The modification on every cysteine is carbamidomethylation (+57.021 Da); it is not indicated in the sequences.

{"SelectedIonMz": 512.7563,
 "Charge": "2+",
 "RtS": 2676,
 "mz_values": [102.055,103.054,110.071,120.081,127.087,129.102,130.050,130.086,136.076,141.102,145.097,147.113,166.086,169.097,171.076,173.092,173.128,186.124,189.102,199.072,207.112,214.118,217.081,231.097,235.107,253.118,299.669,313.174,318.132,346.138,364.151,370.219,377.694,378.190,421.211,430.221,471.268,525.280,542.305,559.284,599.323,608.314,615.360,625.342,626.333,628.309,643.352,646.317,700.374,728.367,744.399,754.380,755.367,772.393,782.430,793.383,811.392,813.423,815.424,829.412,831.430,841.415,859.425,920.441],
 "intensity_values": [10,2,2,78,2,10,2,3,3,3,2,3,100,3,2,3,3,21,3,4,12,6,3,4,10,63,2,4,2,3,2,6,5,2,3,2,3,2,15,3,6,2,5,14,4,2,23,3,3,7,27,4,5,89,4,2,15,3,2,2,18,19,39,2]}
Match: NVRTATESF (prob. 0.99)
Molecular formula: C43H69N13O16
Calculated mass: 1023.4985 Da
Error: -0.5 ppm
Explained intensity: 85%
Bond coverage: 7 of 8
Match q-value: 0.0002
Fragment ions:
166.09	y1
772.39	b7
120.08	immonium F
253.12	y2
859.43	b8
744.40	a7
643.35	b6
186.12	a2
841.42	b8-H2O
831.43	a8
542.31	b5
811.39	y7
625.34	b6-H2O
102.06	immonium E
235.11	y2-H2O
214.12	b2
370.22	b3
755.37	b7-NH3
615.36	a6
377.69	b7-H2O 2+
231.10	TE internal
199.07	ES-H2O internal
754.38	b7-H2O
313.17	b6-H2O 2+
217.08	ES internal
421.21	b8-H2O 2+
471.27	b4
173.09	TA internal
793.38	y7-H2O
378.19	b7-NH3 2+
430.22	b8 2+
525.28	b5-NH3
364.15	y3-H2O
145.10	TA-CO internal

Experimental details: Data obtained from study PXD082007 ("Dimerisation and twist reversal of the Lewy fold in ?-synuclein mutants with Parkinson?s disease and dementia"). The sample was taken from Homo sapiens. Experimental condition: material: brain; extract: sarkosyl-insoluble fraction; method: label-free LC-MS/MS, Q Exactive Plus. Digestion was done with trypsin. Fragmented using HCD.